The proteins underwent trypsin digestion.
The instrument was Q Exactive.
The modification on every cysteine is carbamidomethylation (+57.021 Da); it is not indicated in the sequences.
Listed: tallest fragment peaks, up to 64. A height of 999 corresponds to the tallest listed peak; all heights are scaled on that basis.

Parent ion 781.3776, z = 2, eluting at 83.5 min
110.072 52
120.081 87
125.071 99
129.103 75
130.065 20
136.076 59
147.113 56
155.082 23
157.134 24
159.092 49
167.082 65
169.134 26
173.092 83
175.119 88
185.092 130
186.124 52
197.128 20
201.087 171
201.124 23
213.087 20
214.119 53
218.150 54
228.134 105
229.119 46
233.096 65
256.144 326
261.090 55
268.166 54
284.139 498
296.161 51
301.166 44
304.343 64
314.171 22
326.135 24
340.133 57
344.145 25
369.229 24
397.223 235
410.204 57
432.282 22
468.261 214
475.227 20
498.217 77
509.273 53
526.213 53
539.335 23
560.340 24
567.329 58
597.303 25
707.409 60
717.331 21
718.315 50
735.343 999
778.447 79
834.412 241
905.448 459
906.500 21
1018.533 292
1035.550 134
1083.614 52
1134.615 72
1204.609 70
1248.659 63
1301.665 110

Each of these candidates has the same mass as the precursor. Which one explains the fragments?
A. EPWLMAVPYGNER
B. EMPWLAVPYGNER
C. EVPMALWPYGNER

Answer: B
Matched b and y ions by option: 5 for A, 9 for B and 4 for C.

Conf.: firm, 99%
Assignments: [(136.076, "imm Y"), (159.092, "imm W"), (169.134, "internal VP-CO"), (175.119, "y1"), (197.128, "internal VP"), (233.096, "a2"), (256.144, "internal PW-CO"), (261.090, "b2"), (268.166, "internal AVP"), (284.139, "internal PW"), (340.133, "b3-H2O"), (397.223, "internal PWL"), (468.261, "internal PWLA"), (475.227, "y4"), (526.213, "b4-H2O"), (567.329, "internal PWLAV"), (717.331, "y6-H2O"), (718.315, "y6-NH3"), (735.343, "y6"), (834.412, "y7"), (905.448, "y8"), (1018.533, "y9"), (1204.609, "y10"), (1301.665, "y11")]
Likely interfering peptide: EAINVEQAFQTIAK (2+), giving y1 147.113, b2 201.087, y2 218.150, b3 314.171, y4 432.282, y5 560.340, y6 707.409, y7 778.447, y8 906.500, y9 1035.550, y10 1134.615, y11 1248.659